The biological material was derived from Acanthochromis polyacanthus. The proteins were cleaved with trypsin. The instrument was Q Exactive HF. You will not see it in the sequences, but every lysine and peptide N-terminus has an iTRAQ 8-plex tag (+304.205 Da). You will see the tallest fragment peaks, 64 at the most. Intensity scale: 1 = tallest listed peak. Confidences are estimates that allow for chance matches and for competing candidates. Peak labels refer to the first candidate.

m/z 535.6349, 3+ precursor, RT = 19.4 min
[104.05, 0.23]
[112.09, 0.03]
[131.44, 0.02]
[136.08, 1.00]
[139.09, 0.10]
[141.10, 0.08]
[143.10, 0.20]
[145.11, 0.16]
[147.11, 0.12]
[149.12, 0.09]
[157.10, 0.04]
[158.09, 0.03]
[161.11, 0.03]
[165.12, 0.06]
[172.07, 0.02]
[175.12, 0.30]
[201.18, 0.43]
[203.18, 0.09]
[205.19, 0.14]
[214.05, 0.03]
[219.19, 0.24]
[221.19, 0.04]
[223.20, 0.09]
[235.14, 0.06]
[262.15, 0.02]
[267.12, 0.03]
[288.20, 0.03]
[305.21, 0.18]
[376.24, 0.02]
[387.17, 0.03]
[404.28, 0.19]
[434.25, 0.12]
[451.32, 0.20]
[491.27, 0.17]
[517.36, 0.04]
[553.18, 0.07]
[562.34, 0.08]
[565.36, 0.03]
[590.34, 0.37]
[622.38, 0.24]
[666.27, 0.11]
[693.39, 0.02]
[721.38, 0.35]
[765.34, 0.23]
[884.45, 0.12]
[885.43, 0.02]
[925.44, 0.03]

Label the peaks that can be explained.
451.32 -> y1+, 565.36 -> y2+, 622.38 -> y3+, 434.25 -> b1+, 491.27 -> b2+, 590.34 -> b3+, 721.38 -> b4+, 884.45 -> b5+, 562.34 -> a3+, 157.10 -> int GV, 104.05 -> immonium M, 136.08 -> immonium Y, 305.21 -> whole tag

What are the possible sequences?
EGVMYVGNK, very strong

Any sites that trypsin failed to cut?
Zero.

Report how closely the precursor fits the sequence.
With a calculated m/z of 535.6357, the error comes to -1.5 ppm.

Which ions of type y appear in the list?
y1, y2 and y3.